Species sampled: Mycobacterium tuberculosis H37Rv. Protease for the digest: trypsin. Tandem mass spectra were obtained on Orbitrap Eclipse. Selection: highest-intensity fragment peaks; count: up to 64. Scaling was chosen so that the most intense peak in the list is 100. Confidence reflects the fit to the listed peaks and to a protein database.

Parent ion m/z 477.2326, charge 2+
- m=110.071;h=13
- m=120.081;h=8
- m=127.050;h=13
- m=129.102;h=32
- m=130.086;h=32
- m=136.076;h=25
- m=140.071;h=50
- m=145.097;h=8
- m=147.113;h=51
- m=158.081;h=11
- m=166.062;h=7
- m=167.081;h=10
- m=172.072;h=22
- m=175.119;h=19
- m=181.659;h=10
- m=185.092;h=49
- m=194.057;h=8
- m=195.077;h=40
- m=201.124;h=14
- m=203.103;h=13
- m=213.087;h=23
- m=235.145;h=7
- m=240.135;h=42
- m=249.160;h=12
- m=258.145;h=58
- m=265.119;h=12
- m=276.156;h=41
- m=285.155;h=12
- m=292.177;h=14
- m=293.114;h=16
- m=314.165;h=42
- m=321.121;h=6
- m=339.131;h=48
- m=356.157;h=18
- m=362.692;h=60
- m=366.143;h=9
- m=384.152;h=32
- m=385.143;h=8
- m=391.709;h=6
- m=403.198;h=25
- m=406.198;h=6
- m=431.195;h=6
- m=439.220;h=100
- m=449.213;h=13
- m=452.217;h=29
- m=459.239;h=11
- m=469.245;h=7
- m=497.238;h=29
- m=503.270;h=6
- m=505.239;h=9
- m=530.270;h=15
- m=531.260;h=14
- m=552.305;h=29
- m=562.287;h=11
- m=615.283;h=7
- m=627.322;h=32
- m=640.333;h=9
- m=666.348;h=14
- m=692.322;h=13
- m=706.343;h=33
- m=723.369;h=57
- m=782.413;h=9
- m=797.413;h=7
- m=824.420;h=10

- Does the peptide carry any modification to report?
  No modification to report.

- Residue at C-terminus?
  Residue: lysine (K).

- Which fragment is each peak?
  439.220 -> y3 | 258.145 -> y2-H2O | 723.369 -> y6 | 147.113 -> y1 | 276.156 -> y2 | 706.343 -> y6-NH3 | 384.152 -> b4-H2O | 129.102 -> y1-H2O | 130.086 -> y1-NH3 | 497.238 -> b5-H2O | 552.305 -> y4 | 136.076 -> imm. Y | 213.087 -> b2-H2O | 666.348 -> y5 | 203.103 -> a2 | 285.155 -> internal GNI | 824.420 -> y7 | 406.198 -> internal IYE

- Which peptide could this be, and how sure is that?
  ETGNIYEK
Match confidence: near certain
Next best: none